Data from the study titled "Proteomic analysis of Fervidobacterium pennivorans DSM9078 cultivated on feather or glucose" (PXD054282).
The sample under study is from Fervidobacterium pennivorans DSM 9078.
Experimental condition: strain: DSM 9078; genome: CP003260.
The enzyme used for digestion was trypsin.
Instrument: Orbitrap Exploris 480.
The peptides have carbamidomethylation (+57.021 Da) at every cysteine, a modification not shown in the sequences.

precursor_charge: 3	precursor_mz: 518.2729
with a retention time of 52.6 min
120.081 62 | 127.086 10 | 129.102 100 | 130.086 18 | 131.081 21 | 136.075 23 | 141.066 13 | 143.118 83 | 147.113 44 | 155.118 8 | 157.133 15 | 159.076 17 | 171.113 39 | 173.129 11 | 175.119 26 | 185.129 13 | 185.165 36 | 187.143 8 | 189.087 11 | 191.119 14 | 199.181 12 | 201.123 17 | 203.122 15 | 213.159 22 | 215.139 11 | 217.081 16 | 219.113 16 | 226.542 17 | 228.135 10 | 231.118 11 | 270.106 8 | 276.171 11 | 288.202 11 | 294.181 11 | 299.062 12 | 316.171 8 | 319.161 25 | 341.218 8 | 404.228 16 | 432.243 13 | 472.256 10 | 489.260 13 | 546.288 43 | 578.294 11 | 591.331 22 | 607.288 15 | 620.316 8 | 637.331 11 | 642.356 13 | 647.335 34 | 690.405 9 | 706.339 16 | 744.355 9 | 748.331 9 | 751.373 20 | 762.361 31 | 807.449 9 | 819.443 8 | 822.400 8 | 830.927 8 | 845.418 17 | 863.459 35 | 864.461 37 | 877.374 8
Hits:
1. FKAIMVTDTGGLGDK (very high, 99%)
PTMs: none; Chemical formula: C68H113N17O22S; Precursor error: +0.1 ppm; Share of listed intensity explained: 37%; Bond coverage: 10 of 14; From protein: ABC-type transport system, periplasmic component/surface lipoprotein (Ferpe_0004, H9U9H4); Taxon: Fervidobacterium pennivorans; Precursor neutral mass: 1551.797 Da; Specificity: one end was not made by the enzyme; Order not fixed by the main ion series: F1-K2, A3-M5, G13-D14
Peak identities: 120.081 immonium F, 129.102 y1-H2O+, 130.086 y1-NH3+, 147.113 y1+, 228.135 internal-GGL, 276.171 b2+, 316.171 internal-AIM, 319.161 y3+, 432.243 y4+, 489.260 y5+, 546.288 y6+, 591.331 b5+, 637.331 b13-H2O++, 647.335 y7+, 690.405 b6+, 744.355 y8-H2O+, 762.361 y8+